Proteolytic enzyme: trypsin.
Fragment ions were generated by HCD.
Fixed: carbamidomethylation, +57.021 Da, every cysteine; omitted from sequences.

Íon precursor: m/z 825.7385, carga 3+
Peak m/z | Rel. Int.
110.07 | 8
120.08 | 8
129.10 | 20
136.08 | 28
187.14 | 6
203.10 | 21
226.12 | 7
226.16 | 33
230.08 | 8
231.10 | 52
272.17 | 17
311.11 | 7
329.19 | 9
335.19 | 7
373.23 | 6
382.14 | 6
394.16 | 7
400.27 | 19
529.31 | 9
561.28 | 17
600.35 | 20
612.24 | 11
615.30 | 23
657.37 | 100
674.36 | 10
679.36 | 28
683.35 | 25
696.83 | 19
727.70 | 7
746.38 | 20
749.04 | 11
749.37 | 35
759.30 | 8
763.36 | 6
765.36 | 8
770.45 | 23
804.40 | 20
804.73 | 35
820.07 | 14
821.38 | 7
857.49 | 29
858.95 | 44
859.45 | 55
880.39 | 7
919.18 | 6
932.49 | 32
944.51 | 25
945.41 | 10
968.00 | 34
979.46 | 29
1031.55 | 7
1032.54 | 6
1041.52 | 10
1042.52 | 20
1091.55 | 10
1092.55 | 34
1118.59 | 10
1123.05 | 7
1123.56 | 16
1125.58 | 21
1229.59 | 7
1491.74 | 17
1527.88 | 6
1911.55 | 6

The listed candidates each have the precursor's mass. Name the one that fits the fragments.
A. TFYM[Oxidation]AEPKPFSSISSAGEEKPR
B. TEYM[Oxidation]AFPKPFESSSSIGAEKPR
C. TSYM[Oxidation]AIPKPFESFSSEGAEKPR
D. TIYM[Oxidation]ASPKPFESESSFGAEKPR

Choice B, TEYM[Oxidation]AFPKPFESSSSIGAEKPR.

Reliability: firm
Assignments: 272.17 = y2; 400.27 = y3; 529.31 = y4; 600.35 = y5; 657.37 = y6; 329.19 = y6^2; 770.45 = y7; 857.49 = y8; 944.51 = y9; 1031.55 = y10; 1118.59 = y11; 1491.74 = y14; 746.38 = y14^2; 858.95 = y16^2; 932.49 = y17^2; 968.00 = y18^2; 1041.52 = y19^2; 1123.05 = y20^2; 749.04 = y20^3; 231.10 = b2; 394.16 = b3; 612.24 = b5; 759.30 = b6; 615.30 = y12-18^2; 203.10 = a2; 804.40 = p-64^3; 820.07 = p-17^3; 226.16 = internal PK; 311.11 = internal YM[Oxidation]; 373.23 = internal FPK; 382.14 = internal YM[Oxidation]A; 120.08 = imm(F); 136.08 = imm(Y); 804.73 = p-64^3 13C; 859.45 = y16^2 13C; 1123.56 = y20^2 13C